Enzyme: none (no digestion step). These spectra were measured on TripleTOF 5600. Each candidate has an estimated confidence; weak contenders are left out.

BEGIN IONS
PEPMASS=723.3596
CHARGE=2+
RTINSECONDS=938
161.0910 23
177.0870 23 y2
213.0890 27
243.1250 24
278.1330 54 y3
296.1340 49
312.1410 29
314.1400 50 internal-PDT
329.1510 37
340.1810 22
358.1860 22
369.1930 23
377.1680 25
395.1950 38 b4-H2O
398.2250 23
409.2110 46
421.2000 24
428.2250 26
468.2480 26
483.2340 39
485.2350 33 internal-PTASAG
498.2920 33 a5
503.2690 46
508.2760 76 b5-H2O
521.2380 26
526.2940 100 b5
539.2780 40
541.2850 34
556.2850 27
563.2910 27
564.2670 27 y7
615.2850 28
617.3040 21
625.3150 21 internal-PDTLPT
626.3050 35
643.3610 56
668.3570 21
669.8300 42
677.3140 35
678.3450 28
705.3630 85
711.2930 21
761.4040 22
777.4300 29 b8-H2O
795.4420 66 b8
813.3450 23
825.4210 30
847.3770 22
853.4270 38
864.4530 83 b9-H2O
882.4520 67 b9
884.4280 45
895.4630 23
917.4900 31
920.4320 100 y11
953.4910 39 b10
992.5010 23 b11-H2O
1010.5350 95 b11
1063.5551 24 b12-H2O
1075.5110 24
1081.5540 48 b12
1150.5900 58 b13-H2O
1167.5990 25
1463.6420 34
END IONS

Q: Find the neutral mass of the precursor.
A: Applying (m/z − 1.00728) × 2 yields 1444.705 Da.

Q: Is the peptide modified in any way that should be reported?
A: Negative.

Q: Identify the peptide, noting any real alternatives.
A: VPDTLPTASAGASTSA 99%

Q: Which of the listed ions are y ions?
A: y2, y3, y7 and y11.

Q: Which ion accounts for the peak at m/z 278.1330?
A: The signal at m/z 278.1330 corresponds to y3, namely the last 3 residues (TSA), charge 1+.